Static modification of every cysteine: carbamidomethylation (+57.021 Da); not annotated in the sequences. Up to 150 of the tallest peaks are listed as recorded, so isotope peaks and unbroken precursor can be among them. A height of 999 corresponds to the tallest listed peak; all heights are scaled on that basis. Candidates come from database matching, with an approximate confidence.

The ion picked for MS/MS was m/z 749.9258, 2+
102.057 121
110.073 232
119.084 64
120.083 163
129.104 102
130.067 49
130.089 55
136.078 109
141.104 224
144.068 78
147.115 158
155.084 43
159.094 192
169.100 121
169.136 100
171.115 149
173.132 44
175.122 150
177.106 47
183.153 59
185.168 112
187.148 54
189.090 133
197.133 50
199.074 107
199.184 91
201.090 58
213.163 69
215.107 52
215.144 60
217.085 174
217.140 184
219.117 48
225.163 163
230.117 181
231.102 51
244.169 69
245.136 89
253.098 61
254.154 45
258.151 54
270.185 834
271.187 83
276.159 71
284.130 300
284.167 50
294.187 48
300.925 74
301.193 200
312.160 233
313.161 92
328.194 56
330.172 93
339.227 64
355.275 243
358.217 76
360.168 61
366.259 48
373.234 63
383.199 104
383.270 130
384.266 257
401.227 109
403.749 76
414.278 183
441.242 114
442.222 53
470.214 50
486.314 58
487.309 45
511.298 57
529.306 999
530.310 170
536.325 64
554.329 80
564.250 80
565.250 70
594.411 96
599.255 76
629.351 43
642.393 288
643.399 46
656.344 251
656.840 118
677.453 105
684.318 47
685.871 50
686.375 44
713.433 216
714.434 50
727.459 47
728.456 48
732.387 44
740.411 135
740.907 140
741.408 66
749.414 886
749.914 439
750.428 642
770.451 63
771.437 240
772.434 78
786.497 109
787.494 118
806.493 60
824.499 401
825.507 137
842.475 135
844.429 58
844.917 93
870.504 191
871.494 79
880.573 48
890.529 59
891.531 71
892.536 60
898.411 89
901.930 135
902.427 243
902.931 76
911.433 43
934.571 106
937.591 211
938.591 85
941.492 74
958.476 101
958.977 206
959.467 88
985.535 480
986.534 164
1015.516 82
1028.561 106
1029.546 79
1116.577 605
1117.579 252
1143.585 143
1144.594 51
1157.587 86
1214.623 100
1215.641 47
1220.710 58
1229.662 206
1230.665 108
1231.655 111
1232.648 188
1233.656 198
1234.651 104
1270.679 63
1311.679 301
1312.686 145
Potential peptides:
- LGVIMDVELPGVEK (confidence 0.99)
Modifications: none; Chemical formula: C67H115N15O21S; Calculated mass: 1497.8113 Da; Error: +17.2 ppm; Bond coverage: 10 of 13
Identified fragments: imm. E 102.057, y1-H2O 129.104, y1-NH3 130.089, y1 147.115, b2 171.115, internal PGV 254.154, y2-H2O 258.151, b3 270.185, b3 M+1 271.187, y2 276.159, a4 355.275, internal PGVE 383.199, b4 383.270, internal GVIM 401.227, y5-H2O 511.298, y5 529.306, y5 M+1 530.310, y6 642.393, y6 M+1 643.399, y7 771.437, y7 M+1 772.434, y8 870.504, y9 985.535, y9 M+1 986.534, y10 1116.577, y10 M+1 1117.579, y11 1229.662, y11 M+1 1230.665

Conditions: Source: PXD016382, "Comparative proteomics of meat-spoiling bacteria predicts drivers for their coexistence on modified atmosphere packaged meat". Recorded for this sample: material: bacterial cells; medium: meat simulation medium; time: exponential growth phase. Enzyme used for proteolysis: trypsin. Recorded with HCD fragmentation (instrument: Q Exactive HF-X).